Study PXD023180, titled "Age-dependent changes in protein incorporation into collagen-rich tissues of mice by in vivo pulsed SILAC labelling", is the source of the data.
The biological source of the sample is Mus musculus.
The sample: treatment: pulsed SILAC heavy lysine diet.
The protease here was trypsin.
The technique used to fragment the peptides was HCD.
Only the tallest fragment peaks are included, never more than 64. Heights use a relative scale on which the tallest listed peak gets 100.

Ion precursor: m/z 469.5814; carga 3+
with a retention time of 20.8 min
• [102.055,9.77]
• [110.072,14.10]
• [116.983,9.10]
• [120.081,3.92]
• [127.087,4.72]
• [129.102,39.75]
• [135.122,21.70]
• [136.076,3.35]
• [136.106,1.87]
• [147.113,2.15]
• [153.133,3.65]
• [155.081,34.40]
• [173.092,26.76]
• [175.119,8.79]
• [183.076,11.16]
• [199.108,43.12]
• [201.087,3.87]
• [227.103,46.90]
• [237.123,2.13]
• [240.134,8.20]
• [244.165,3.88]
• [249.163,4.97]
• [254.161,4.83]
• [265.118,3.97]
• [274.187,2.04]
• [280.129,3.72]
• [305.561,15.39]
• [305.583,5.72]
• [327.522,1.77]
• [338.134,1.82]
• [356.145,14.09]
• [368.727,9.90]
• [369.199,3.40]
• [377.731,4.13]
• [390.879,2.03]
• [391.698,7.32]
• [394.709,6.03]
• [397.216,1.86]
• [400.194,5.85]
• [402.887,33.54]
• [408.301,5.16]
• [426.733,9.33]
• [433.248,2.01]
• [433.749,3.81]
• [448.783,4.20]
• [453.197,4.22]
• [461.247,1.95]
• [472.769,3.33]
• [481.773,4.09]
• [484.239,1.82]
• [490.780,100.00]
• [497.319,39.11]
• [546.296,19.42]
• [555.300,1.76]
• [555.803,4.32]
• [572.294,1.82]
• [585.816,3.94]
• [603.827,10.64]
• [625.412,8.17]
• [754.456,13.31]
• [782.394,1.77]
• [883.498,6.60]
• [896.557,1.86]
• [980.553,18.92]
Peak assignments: 147.113 (y1); 244.165 (y2); 497.319 (y4); 249.163 (y4++); 625.412 (y5); 754.456 (y6); 377.731 (y6++); 883.498 (y7); 980.553 (y8); 490.780 (y8++); 555.300 (y9++); 603.827 (y10++); 402.887 (y10+++); 201.087 (b2); 129.102 (y1-H2O); 368.727 (y6-H2O++); 433.248 (y7-H2O++); 481.773 (y8-H2O++); 546.296 (y9-H2O++); 183.076 (b2-H2O); 280.129 (b3-H2O); 102.055 (a1); 173.092 (a2); 199.108 (PE-CO internal); 227.103 (PE internal); 254.161 (PR internal); 338.134 (EPE-H2O internal); 356.145 (EPE internal); 453.197 (PEPE internal); 484.239 (PEEK internal)
Proposed peptide: EAPEPEEKPRPK (prob. 0.99)
PTMs: none; Chemical formula: C61H99N17O21; Intensity explained: 70%; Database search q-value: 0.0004; Observed mass: 1405.722 Da; Stretches of unproven order: E1-A2, P9-R10